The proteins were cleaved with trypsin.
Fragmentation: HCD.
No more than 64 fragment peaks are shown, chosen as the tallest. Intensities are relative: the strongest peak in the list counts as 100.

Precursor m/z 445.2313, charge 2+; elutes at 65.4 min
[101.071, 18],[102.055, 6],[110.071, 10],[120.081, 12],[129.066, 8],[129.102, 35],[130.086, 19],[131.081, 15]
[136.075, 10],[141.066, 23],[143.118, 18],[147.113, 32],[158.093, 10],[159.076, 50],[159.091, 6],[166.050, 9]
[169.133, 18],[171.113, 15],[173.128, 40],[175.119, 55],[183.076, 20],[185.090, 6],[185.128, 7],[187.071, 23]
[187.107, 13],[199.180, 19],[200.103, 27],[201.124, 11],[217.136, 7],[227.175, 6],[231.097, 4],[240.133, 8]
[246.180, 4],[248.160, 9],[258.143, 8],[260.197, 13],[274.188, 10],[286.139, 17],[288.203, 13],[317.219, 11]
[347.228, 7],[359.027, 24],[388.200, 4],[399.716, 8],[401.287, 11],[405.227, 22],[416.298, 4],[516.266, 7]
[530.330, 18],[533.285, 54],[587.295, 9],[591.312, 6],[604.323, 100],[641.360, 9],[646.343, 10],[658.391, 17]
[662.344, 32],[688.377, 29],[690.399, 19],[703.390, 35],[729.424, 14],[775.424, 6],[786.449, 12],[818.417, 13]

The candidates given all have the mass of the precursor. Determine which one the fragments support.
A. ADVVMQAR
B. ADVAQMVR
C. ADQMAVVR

B, namely ADVAQMVR. Matched b and y ions per candidate: 6 for A, 9 for B and 5 for C.

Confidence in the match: 99%
Ions assigned: [(175.119, "y1"), (274.188, "y2"), (405.227, "y3"), (533.285, "y4"), (604.323, "y5"), (703.390, "y6"), (818.417, "y7"), (187.071, "b2"), (286.139, "b3"), (158.093, "y1-NH3"), (388.200, "y3-NH3"), (587.295, "y5-NH3"), (159.076, "a2"), (258.143, "a3"), (101.071, "immonium Q")]